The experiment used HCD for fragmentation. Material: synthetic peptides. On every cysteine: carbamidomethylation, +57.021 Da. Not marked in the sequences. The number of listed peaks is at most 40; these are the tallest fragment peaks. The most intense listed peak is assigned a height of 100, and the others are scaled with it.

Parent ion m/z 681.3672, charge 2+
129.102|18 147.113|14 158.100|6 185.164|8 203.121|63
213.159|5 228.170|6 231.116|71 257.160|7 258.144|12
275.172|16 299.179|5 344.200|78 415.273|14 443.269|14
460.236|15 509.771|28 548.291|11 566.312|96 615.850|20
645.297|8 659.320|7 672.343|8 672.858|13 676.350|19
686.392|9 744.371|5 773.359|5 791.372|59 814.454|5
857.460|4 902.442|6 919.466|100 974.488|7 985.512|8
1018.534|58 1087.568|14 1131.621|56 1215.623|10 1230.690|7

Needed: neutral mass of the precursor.
The neutral mass is 1360.720 Da, from (m/z − 1.00728) × 2.

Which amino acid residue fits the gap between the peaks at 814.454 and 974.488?
The spacing of 160.034 matches cysteine (C) with carbamidomethylation, whose residue mass is 160.031.

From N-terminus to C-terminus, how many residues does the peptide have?
Number of residues: 11.

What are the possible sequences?
MVLVKDQCIQK, probability 0.99

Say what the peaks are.
  919.466 y7
  566.312 y9 2+
  344.200 b3
  231.116 b2
  203.121 a2
  791.372 y6
  1018.534 y8
  1131.621 y9
  509.771 y8 2+
  615.850 y10 2+
  676.350 y5
  129.102 y1-H2O
  275.172 y2
  460.236 y7 2+
  147.113 y1
  443.269 b4
  415.273 a4
  1087.568 b9
  672.858 precursor-NH3 2+
  258.144 y2-NH3
  548.291 y4
  1215.623 b10
  686.392 b6
  185.164 internal VL-CO
  257.160 y2-H2O
  974.488 b8
  659.320 y5-NH3
  1230.690 y10
  902.442 y7-NH3
  228.170 internal VK
  773.359 y6-H2O
  814.454 b7
  213.159 internal VL

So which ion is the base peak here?
For m/z 919.466, the assignment is y7: the last 7 residues (KDQCIQK), charge 1+.